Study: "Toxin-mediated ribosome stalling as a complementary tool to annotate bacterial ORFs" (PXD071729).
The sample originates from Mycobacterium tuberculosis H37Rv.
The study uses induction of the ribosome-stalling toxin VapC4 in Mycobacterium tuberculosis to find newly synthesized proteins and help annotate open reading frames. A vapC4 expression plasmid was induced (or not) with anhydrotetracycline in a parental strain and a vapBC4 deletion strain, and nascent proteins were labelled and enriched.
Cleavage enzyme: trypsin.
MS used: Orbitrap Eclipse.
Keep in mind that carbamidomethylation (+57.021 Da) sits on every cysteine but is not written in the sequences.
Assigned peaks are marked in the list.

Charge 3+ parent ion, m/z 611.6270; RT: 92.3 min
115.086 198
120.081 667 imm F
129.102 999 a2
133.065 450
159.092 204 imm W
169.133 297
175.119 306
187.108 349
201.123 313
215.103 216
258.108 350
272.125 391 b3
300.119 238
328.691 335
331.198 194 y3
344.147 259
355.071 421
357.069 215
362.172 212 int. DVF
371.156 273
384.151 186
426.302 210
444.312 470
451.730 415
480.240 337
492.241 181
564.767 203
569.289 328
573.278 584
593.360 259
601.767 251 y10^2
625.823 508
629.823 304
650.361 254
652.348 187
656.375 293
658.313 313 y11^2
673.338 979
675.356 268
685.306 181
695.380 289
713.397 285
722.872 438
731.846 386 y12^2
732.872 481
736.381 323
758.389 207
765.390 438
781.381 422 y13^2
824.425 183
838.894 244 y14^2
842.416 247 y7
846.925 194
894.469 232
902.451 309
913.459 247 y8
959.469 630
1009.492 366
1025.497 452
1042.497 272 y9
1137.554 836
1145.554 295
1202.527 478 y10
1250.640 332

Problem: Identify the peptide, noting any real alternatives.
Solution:
1) GVDVFLCEASWTHSPK (99%)
Likely interfering peptide: ESTAVSLWGHDFTVGAR (3+, m/z 611.64): y1 175.12, y6 650.36, y7 765.39, y8 902.45, y9 959.47, y10 1145.55